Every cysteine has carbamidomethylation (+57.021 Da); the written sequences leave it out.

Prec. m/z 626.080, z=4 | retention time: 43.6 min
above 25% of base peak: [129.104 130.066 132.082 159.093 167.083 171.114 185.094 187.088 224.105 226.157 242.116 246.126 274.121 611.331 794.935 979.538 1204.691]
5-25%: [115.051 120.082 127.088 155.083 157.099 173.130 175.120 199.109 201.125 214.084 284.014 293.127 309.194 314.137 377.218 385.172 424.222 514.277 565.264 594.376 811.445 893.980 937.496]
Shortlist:
#1 SWGPSLSPTPSEAPKPASLPHTTR | 0.90
Modified residues: none
Theoretical neutral mass: 2500.2710 Da
Intensity explained: 75%
From protein: Zinc finger protein 692 (ZNF692, Q9BU19)
Taxon: Homo sapiens
Observed mass: 2500.291 Da
Explained peaks: [(979.538, "y9"), (611.331, "y5"), (246.126, "a2"), (1204.691, "y11"), (226.157, "internal PK"), (185.094, "internal PS"), (794.935, "y15^2+"), (274.121, "b2"), (224.105, "internal GPS-H2O"), (167.083, "internal PS-H2O"), (242.116, "internal GPS"), (159.093, "imm(W)"), (171.114, "internal PT-CO"), (157.099, "internal PS-CO"), (385.172, "internal PSEA"), (127.088, "internal GP-CO"), (377.218, "y3"), (199.109, "internal PT"), (937.496, "y18^2+"), (173.130, "internal SL-CO"), (811.445, "y7"), (155.083, "internal GP"), (893.980, "y17^2+"), (175.120, "y1"), (514.277, "y4"), (314.137, "internal PSE"), (201.125, "internal SL")]

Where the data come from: The sample comes from Homo sapiens. Fragmented by HCD.